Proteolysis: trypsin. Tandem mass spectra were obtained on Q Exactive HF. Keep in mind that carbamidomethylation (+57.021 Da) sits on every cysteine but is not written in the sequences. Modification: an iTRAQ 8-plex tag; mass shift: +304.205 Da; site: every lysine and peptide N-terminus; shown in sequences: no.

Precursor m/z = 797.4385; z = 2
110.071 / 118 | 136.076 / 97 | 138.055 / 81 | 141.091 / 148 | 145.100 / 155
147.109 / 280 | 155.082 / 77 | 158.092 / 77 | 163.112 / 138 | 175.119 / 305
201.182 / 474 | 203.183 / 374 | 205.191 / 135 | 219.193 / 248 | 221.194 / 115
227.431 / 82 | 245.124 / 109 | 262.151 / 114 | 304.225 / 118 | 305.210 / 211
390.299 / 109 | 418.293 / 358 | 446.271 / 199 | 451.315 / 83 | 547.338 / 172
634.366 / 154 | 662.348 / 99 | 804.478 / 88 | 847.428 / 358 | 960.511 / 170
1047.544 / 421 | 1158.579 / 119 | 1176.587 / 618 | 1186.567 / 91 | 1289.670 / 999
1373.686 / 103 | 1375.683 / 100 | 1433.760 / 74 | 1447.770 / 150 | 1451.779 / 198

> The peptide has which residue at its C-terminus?
The residue is arginine (R).

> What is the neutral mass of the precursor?
Neutral mass = 2 × (m/z − 1.00728) = 1592.862 Da.

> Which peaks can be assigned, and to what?
158.092 = y1-NH3 | 175.119 = y1 | 245.124 = y2-NH3 | 262.151 = y2 | 390.299 = a1 | 418.293 = b1 | 446.271 = y4 | 547.338 = b2 | 634.366 = b3 | 662.348 = y6 | 804.478 = b5 | 847.428 = y8 | 960.511 = y9 | 1047.544 = y10 | 1158.579 = y11-H2O | 1176.587 = y11

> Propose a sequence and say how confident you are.
LESLGQSELASR
Estimated confidence: high
Alternative assignments: none in contention

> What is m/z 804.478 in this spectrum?
Identity of m/z 804.478: b5 - the first 5 residues (LESLG), charge 1+.

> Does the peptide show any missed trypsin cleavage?
Missed cleavages: none.

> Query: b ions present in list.
b1, b2, b3 and b5.

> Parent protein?
Maspardin (SPG21, A0A8C2PK57), residues 337 to 348.